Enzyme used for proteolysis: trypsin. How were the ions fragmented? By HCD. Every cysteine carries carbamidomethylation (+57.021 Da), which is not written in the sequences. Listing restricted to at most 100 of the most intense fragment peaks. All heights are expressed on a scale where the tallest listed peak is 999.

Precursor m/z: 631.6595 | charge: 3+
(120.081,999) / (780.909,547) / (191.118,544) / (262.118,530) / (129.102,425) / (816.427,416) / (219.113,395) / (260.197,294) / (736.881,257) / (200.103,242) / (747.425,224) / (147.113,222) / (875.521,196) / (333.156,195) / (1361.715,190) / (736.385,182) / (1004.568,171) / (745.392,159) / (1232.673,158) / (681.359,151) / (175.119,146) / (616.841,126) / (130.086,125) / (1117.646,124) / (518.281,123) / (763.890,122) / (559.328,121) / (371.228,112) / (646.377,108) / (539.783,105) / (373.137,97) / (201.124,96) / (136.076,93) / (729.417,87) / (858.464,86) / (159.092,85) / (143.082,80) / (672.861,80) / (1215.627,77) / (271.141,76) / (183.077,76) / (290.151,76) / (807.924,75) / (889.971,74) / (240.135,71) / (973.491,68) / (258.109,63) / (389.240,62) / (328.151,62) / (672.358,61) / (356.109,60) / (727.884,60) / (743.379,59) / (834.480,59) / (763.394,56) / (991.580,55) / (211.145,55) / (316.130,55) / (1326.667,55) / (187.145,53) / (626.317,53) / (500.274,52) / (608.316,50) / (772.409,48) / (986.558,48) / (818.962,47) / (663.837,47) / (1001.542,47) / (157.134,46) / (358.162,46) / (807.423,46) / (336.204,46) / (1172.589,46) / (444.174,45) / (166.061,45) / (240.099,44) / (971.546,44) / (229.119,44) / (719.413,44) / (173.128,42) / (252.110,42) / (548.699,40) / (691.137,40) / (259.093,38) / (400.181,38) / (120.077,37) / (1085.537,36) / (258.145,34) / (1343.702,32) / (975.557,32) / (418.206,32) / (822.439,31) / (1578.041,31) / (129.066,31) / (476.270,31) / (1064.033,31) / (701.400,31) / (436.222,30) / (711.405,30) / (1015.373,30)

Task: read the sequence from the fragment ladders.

The precursor sits at m/z 631.6595 with charge 3+, so the neutral mass is 1891.957 Da.

Take water plus a proton (19.018) as the start and read the y series from the C-terminus:
y1 147.113: +128.095 = K
y2 260.197: +113.084 = L/I
y3 389.240: +129.043 = E
y4 518.281: +129.041 = E
y5 646.377: +128.096 = K
y6 747.425: +101.048 = T
y7 875.521: +128.096 = K
y8 1004.568: +129.047 = E
y9 1117.646: +113.078 = L/I
y10 1232.673: +115.027 = D
y11 1361.715: +129.042 = E
Going from the last y ion to the whole peptide (MH+): 531.25 = residues not identified by this step

With a proton (1.007) as the starting point, the b ladder from the N-terminus reads:
b2 262.118: +261.111 = a gap, perhaps F + N
b3 333.156: +71.038 = A

Joining the ladders at b 333.156 and y 1361.715: 199.10 = a gap, perhaps A + Q

These steps get as far as [261.111 Da]A[199.10 Da]EDLEKTKEELK, leaving the gaps open. Each L may be isoleucine.

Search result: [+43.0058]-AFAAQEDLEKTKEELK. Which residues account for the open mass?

[+43.0058]-AF weighs 261.111, for the gap of 261.111.
AQ weighs 199.096, for the gap of 199.10.
Its calculated mass is 1891.953 Da, and the precursor gives 1891.957.

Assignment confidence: very high
Peak annotations:
120.081,imm(F)
129.102,y_1-H2O
130.086,y_1-NH3
143.082,AA internal
147.113,y_1
191.118,FA-CO internal
200.103,AQ internal
201.124,DL-CO internal
219.113,FA internal
229.119,DL internal
240.099,QE-H2O internal
240.135,EK-H2O internal
258.109,QE internal
258.145,EK internal
259.093,EE internal
260.197,y_2
262.118,b_2
271.141,AAQ internal
290.151,FAA internal
333.156,b_3
358.162,EDL internal
371.228,y_3-H2O
373.137,QED internal
389.240,y_3
400.181,AAQE internal
418.206,FAAQ internal
444.174,AQED internal
500.274,y_4-H2O
518.281,y_4
559.328,y_9++
616.841,y_10++
646.377,y_5
672.358,y_11-H2O++
672.861,y_11-H2O++ iso1
681.359,y_11++
729.417,y_6-H2O
736.385,y_12-H2O++
736.881,y_12-NH3++
745.392,y_12++
747.425,y_6
780.909,y_13++
807.423,y_14-H2O++
807.924,y_14-H2O++ iso1
816.427,y_14++
875.521,y_7
889.971,y_15++
986.558,y_8-H2O
1004.568,y_8
1117.646,y_9
1232.673,y_10
1343.702,y_11-H2O
1361.715,y_11